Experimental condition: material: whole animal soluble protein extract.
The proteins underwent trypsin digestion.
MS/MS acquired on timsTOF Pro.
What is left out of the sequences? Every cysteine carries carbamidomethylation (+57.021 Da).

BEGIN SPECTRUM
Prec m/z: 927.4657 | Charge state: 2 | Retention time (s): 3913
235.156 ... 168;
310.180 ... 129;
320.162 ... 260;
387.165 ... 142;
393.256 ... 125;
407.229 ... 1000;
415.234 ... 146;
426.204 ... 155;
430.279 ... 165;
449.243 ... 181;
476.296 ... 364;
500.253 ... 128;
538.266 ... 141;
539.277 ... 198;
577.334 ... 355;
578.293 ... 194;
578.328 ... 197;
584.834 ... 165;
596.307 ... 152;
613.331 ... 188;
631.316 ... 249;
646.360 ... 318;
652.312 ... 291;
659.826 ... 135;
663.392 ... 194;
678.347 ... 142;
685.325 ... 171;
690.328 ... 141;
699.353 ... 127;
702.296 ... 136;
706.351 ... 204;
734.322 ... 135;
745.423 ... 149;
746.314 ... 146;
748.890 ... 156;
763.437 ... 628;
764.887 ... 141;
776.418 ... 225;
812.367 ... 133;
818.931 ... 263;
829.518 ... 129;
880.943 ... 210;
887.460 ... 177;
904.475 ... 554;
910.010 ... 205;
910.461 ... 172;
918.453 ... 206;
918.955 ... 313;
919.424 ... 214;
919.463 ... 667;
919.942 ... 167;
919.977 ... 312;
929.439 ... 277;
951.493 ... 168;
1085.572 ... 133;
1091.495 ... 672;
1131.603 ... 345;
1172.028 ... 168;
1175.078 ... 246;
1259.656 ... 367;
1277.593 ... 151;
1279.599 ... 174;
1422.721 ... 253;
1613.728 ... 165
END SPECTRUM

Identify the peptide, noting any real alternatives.
KISFTSVYFENMPYK
Est. probability: 99%
Competing matches: -

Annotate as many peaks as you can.
- 310.180: y2
- 407.229: y3
- 449.243: int. ISFT
- 476.296: b4
- 538.266: y4
- 577.334: b5
- 646.360: b6-18
- 652.312: y5
- 745.423: b7-18
- 763.437: b7
- 918.453: precursor-18^2+
- 918.955: precursor-17^2+
- 919.463: precursor-17^2+ isotope
- 1091.495: y8
- 1277.593: y10